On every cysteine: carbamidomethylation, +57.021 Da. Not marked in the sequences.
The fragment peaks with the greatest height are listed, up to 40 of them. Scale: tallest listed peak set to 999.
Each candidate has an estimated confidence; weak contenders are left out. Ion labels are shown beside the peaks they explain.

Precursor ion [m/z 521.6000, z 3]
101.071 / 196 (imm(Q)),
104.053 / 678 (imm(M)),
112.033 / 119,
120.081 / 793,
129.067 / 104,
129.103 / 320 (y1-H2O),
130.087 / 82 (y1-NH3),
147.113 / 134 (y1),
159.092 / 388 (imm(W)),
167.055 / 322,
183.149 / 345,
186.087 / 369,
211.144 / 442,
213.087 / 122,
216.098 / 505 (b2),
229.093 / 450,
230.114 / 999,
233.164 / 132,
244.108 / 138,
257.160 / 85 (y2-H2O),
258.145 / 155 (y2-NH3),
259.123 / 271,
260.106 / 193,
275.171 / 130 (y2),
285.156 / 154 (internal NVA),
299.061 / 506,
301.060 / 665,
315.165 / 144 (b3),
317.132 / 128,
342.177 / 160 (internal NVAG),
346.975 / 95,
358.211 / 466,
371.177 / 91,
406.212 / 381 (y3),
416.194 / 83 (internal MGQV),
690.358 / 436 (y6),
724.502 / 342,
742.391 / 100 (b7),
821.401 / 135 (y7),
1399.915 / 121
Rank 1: TNVAGWLMGQVMQK (confident)
Modified residues: none
Formula: C68H111N19O19S2
Precursor mass error: +2.3 ppm
Intensity explained: 37%
Source protein: Aspartyl/glutamyl-tRNA(Asn/Gln) amidotransferase subunit B (gatB, S5ZWZ1)
Residues the ladder does not order: T1-N2, A4-L7, G9-V11

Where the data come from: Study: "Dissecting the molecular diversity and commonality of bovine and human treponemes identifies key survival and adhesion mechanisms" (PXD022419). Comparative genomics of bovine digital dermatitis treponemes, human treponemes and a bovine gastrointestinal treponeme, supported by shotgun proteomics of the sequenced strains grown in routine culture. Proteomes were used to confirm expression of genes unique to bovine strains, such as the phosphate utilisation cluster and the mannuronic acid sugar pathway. The sample: organism: Treponema pedis; material: cell pellet. Protein cleavage by trypsin. Data acquired on Q Exactive.